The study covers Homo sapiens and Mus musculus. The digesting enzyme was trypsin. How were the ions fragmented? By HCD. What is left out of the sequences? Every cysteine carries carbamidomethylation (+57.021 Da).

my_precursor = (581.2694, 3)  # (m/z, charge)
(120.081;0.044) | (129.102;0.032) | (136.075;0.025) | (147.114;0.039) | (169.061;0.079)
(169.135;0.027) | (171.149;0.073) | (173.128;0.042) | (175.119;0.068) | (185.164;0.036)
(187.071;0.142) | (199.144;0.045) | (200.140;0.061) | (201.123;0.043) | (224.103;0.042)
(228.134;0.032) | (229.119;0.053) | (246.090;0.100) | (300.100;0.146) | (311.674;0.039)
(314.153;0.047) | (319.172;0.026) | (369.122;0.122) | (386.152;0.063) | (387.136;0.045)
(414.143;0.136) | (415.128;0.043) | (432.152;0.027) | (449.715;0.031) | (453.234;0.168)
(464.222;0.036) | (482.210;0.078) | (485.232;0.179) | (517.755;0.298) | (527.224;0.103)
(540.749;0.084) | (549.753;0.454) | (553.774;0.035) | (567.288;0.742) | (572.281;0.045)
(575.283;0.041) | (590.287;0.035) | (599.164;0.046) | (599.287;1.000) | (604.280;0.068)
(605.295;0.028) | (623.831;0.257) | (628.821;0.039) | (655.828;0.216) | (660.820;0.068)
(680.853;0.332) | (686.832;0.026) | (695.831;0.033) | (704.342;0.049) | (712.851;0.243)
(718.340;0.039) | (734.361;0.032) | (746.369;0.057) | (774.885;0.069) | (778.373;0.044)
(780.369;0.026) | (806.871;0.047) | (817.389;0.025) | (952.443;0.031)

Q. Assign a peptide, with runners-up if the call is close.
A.
1) EGMNIVEAM(ox)ERFGSR, confident, 99%

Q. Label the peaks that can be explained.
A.
175.119,y1
319.172,y3
311.674,y5^2+
449.715,y7^2+
485.232,y8^2+
549.753,y9^2+
599.287,y10^2+
655.828,y11^2+
712.851,y12^2+
778.373,y13^2+
187.071,b2
432.152,b4
734.361,y6-NH3
453.234,y8-CH4SO^2+
517.755,y9-CH4SO^2+
540.749,y9-H2O^2+
567.288,y10-CH4SO^2+
590.287,y10-H2O^2+
623.831,y11-CH4SO^2+
680.853,y12-CH4SO^2+
704.342,y12-NH3^2+
746.369,y13-CH4SO^2+
169.061,b2-H2O
300.100,b3-H2O
414.143,b4-H2O
415.128,b4-NH3
527.224,b5-H2O
200.140,int. NI-CO
201.123,int. VE-CO
228.134,int. NI
229.119,int. VE
246.090,int. MN
120.081,imm(F)

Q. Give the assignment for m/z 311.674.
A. m/z 311.674 is y5^2+: the last 5 residues (RFGSR), charge 2+.